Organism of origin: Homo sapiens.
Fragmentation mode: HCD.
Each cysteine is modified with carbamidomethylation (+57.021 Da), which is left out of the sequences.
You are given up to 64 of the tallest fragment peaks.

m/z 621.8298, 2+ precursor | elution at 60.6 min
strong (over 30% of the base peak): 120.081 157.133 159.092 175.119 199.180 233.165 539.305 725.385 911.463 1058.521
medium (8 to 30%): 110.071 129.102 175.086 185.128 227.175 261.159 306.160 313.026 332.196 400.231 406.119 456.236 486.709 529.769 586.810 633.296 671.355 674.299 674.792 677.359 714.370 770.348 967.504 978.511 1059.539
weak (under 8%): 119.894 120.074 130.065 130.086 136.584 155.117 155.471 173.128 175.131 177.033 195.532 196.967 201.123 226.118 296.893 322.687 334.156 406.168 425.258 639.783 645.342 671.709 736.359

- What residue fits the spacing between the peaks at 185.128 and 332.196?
  The distance between the peaks is 147.068, which fits the residue mass of phenylalanine (F), 147.068.

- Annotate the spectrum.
  y1 +R (175.119), y3 +LH (425.258), y4 +N (539.305), y5 +W (725.385), y6 +W (911.463), y6(2+) (456.236), y7 +F (1058.521), y7(2+) (529.769), b2 +AL (185.128), b3 +F (332.196), a2 (157.133), int. LF-CO (233.165), int. LF (261.159), int. FW-CO (306.160), int. FW (334.156), imm. H (110.071), imm. F (120.081), imm. W (159.092)

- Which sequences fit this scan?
  ALFWWNLHR (very high, 99%)

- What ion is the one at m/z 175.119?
  m/z 175.119 is identified as y1, representing the last residue (R), charge 1+.

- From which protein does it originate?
  Prolyl 4-hydroxylase subunit alpha-3 (P4HA3, Q7Z4N8), residues 492 to 500.